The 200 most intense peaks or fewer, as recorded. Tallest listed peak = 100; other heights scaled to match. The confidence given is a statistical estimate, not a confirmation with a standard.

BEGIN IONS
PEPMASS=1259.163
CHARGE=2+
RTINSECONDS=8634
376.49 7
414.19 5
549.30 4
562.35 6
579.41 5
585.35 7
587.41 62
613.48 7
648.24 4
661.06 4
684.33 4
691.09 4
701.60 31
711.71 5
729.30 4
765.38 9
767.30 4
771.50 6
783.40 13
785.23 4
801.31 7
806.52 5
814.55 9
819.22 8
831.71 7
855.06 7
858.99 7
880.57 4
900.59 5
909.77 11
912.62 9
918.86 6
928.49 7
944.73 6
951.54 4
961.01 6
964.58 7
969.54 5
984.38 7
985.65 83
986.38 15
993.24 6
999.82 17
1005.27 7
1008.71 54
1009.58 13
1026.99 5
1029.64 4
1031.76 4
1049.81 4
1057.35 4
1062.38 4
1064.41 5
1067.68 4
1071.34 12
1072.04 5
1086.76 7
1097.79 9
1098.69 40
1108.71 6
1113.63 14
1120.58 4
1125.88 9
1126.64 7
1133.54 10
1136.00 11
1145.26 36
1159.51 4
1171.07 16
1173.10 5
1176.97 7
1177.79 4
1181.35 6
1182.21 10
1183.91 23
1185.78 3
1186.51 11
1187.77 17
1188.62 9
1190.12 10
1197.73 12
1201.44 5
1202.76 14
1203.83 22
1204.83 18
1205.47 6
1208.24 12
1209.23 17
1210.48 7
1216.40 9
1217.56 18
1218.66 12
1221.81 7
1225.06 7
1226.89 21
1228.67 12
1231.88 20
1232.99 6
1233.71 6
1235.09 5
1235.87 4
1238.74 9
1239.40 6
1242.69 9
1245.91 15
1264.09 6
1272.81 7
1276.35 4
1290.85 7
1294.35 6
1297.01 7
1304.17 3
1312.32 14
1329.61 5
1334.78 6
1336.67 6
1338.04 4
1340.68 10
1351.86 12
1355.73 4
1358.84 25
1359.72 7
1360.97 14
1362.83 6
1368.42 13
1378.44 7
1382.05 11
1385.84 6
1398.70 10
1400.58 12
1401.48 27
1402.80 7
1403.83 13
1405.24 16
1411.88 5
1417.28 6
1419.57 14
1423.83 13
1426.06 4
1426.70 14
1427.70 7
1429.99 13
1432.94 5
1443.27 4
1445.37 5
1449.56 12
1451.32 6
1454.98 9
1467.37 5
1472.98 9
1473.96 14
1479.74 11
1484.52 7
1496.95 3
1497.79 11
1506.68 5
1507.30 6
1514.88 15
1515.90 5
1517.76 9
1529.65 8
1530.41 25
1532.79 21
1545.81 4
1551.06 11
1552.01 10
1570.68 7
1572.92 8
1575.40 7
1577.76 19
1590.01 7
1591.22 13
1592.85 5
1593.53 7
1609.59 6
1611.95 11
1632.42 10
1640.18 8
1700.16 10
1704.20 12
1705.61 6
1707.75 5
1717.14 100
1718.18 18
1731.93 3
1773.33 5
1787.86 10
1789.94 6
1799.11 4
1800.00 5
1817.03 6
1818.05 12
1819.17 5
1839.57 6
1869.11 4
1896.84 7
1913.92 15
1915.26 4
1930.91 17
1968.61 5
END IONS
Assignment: VEGSEPTTPFNLFIGNLNPNK[TMT6plex]
Certainty: 99%
Chemical formula: C111[13C]4H178N27[15N]O35
Calculated mass: 2516.3114 Da
Bonds covered: 12 of 20
Protein match: Nucleolin (Ncl, P09405)
Taxon: Mus musculus
Matched peaks:
587.41,y_3
701.60,y_4
814.55,y_5
928.49,y_6
985.65,y_7
1098.69,y_8
1358.84,y_10
1472.98,y_11
1717.14,y_13
1818.05,y_14
909.77,y_14++
1008.71,y_16++
1145.26,y_19++
801.31,b_8
1159.51,b_11
1532.79,b_14
1817.03,b_17
1930.91,b_18
783.40,b_8-H2O
1514.88,b_14-H2O
1913.92,b_18-NH3
1359.72,y_10 isotope
1515.90,b_14-H2O isotope
1718.18,y_13 isotope
1819.17,y_14 isotope

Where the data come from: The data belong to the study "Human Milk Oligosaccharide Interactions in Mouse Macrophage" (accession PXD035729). Species sampled: Mus musculus. Experimental condition: strain: RAW 264.7; material: macrophage cells; extract: streptavidin enrichment of probe-crosslinked proteins. The protein sample was treated with trypsin for digestion. Dissociation method: CID. Fragment m/z values are accurate only to about 0.5.